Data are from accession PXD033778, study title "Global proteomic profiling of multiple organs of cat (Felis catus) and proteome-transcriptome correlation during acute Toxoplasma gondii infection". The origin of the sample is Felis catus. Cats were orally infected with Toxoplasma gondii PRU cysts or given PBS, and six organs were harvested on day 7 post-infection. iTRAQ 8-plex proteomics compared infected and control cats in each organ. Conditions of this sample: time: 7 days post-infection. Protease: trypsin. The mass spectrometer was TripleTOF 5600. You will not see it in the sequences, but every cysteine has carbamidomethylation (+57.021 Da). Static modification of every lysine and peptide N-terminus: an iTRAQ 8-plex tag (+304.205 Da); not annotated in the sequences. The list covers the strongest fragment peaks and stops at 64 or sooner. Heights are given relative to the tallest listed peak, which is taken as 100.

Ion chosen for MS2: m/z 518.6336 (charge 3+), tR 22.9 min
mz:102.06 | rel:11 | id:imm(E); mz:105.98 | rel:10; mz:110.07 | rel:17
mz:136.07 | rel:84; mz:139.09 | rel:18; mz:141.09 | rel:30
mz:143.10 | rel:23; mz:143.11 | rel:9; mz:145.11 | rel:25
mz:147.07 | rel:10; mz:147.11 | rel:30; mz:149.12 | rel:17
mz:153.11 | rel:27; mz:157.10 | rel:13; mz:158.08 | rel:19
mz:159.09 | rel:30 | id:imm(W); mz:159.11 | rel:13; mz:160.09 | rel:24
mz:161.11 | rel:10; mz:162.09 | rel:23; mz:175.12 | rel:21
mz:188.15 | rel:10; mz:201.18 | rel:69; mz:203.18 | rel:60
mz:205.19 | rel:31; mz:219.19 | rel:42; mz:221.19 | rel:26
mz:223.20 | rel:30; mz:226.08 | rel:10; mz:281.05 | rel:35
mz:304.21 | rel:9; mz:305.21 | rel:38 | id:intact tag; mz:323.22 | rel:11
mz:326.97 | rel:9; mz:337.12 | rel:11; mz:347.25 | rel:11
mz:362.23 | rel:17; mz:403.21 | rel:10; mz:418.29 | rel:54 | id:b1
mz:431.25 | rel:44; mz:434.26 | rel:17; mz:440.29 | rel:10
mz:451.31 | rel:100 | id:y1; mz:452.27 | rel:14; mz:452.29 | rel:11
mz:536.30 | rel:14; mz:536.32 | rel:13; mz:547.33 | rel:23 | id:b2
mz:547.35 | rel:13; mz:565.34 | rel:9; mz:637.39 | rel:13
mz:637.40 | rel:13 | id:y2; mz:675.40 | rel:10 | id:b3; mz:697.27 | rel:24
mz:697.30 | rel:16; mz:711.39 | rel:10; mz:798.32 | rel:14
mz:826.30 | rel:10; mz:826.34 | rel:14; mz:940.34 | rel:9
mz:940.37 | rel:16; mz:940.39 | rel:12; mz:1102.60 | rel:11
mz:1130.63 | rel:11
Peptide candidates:
  LEQNQWK (fairly confident)
Modified residues: only the fixed ones; Calculated monoisotopic mass: 1552.8823 Da; Precursor mass error: -2.1 ppm; Bonds covered: 5 of 6; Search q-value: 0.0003; Protein: VWFD domain-containing protein (FCGBP, A0ABI8AHQ9); Location: 1366-1372; Observed mass: 1552.879 Da; Stretches of unproven order: N4-Q5